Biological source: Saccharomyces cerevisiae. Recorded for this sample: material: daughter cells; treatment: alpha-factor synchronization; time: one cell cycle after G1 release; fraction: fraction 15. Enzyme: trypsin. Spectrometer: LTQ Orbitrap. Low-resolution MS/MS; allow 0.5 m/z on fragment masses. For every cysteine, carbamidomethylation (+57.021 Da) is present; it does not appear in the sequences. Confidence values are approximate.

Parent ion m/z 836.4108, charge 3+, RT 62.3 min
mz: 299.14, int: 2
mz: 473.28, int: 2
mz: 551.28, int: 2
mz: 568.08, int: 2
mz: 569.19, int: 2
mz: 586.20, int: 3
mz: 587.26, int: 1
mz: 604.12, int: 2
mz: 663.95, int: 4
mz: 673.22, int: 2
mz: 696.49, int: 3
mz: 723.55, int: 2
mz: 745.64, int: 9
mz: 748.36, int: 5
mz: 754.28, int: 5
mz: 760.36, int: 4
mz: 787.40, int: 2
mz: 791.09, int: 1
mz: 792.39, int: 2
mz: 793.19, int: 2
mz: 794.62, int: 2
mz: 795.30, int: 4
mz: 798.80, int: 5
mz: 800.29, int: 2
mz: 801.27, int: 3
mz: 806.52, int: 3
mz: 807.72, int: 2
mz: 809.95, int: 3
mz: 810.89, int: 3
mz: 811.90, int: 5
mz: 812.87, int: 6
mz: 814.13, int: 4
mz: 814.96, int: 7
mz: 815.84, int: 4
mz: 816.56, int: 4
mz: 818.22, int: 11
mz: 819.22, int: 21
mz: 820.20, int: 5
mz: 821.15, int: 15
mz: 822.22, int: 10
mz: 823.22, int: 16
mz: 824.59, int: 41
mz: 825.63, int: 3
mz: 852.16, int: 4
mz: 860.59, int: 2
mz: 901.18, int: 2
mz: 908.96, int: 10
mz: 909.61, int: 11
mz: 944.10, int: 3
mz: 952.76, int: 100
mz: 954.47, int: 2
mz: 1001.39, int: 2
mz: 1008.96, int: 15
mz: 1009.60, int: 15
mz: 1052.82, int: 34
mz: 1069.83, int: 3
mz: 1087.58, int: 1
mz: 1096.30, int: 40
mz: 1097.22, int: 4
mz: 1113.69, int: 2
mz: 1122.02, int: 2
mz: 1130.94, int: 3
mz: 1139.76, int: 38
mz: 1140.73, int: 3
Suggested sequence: NDSSSISNNVYSSEYHPIKPLR (99%)
Modifications: none | Chemical formula: C108H167N31O38 | Mass error: +0.7 ppm | Bonds covered: 10 of 21 | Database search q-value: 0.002 | Protein match: Uncharacterized membrane protein YDL180W (YDL180W, Q12301) | Precursor neutral mass: 2506.211 Da | Order not fixed by the main ion series: N1-D2, N9-V10, S12-Y15, H16-R22
Identified fragments:
mz: 299.14, int: 2 "unknown"
mz: 473.28, int: 2 "unknown"
mz: 551.28, int: 2 "unknown"
mz: 568.08, int: 2 "unknown"
mz: 569.19, int: 2 "unknown"
mz: 586.20, int: 3 "b6-H2O"
mz: 587.26, int: 1 "b6-H2O+i"
mz: 604.12, int: 2 "unknown"
mz: 663.95, int: 4 "y11²⁺"
mz: 673.22, int: 2 "unknown"
mz: 696.49, int: 3 "unknown"
mz: 723.55, int: 2 "unknown"
mz: 745.64, int: 9 "y12²⁺"
mz: 748.36, int: 5 "unknown"
mz: 754.28, int: 5 "unknown"
mz: 760.36, int: 4 "unknown"
mz: 787.40, int: 2 "unknown"
mz: 791.09, int: 1 "unknown"
mz: 792.39, int: 2 "unknown"
mz: 793.19, int: 2 "unknown"
mz: 794.62, int: 2 "unknown"
mz: 795.30, int: 4 "unknown"
mz: 798.80, int: 5 "unknown"
mz: 800.29, int: 2 "unknown"
mz: 801.27, int: 3 "unknown"
mz: 806.52, int: 3 "unknown"
mz: 807.72, int: 2 "unknown"
mz: 809.95, int: 3 "unknown"
mz: 810.89, int: 3 "unknown"
mz: 811.90, int: 5 "unknown"
mz: 812.87, int: 6 "unknown"
mz: 814.13, int: 4 "unknown"
mz: 814.96, int: 7 "unknown"
mz: 815.84, int: 4 "unknown"
mz: 816.56, int: 4 "unknown"
mz: 818.22, int: 11 "unknown"
mz: 819.22, int: 21 "unknown"
mz: 820.20, int: 5 "unknown"
mz: 821.15, int: 15 "unknown"
mz: 822.22, int: 10 "unknown"
mz: 823.22, int: 16 "unknown"
mz: 824.59, int: 41 "b15²⁺"
mz: 825.63, int: 3 "unknown"
mz: 852.16, int: 4 "y14²⁺"
mz: 860.59, int: 2 "unknown"
mz: 901.18, int: 2 "unknown"
mz: 908.96, int: 10 "y15²⁺"
mz: 909.61, int: 11 "unknown"
mz: 944.10, int: 3 "unknown"
mz: 952.76, int: 100 "y16²⁺"
mz: 954.47, int: 2 "unknown"
mz: 1001.39, int: 2 "unknown"
mz: 1008.96, int: 15 "y17²⁺"
mz: 1009.60, int: 15 "unknown"
mz: 1052.82, int: 34 "y18²⁺"
mz: 1069.83, int: 3 "unknown"
mz: 1087.58, int: 1 "unknown"
mz: 1096.30, int: 40 "y19²⁺"
mz: 1097.22, int: 4 "unknown"
mz: 1113.69, int: 2 "unknown"
mz: 1122.02, int: 2 "unknown"
mz: 1130.94, int: 3 "unknown"
mz: 1139.76, int: 38 "y20²⁺"
mz: 1140.73, int: 3 "unknown"